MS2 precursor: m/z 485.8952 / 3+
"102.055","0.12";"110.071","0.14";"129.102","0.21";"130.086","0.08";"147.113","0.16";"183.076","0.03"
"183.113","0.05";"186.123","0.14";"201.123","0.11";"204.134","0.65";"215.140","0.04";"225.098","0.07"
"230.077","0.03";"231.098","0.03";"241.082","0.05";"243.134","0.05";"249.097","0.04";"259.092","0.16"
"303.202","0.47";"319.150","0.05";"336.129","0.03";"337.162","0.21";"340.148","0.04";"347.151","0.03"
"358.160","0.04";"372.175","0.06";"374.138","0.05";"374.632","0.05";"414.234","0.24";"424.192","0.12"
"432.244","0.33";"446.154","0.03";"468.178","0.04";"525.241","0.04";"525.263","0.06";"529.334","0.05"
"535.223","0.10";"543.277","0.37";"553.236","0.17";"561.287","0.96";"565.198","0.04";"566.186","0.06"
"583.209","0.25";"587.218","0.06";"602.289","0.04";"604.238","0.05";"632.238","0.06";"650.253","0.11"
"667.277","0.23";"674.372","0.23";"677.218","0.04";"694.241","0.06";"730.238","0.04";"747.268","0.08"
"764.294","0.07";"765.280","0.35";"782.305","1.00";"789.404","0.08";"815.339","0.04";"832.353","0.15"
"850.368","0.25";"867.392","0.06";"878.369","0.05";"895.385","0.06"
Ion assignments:
ion	m/z
y1	147.113
y2	204.134
y3	303.202
y4	432.244
y5	561.287
y6	674.372
y7	789.404
b3	337.162
b4	424.192
b5	553.236
b6	667.277
b7	782.305
b8	895.385
y1-18	129.102
y1-17	130.086
y2-18	186.123
y4-18	414.234
y5-18	543.277
b2-17	183.076
b3-18	319.150
b5-18	535.223
b6-17	650.253
b7-18	764.294
b7-17	765.280
b8-17	878.369
a5	525.241
a8	867.392
int(LE-28)	215.140
int(HS)	225.098
int(ND)	230.077
int(EE-28)	231.098
int(EE-18)	241.082
int(LE)	243.134
int(EE)	259.092
int(DLE-18)	340.148
int(DLE)	358.160
int(LEE)	372.175
int(SEND)	446.154
imm. E	102.055
imm. H	110.071
Leading candidate: AQHSENDLEEVGK [99%]
Formula: C59H94N18O25; Calculated mass: 1454.6638 Da; Matched intensity: 81%; Cleavages seen: 10 of 12; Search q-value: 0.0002; Stretches of unproven order: A1-H3

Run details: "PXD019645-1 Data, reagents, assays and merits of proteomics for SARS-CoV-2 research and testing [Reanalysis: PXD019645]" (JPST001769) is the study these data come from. The peptides come from proteins digested with trypsin. Data acquired on Orbitrap Fusion Lumos.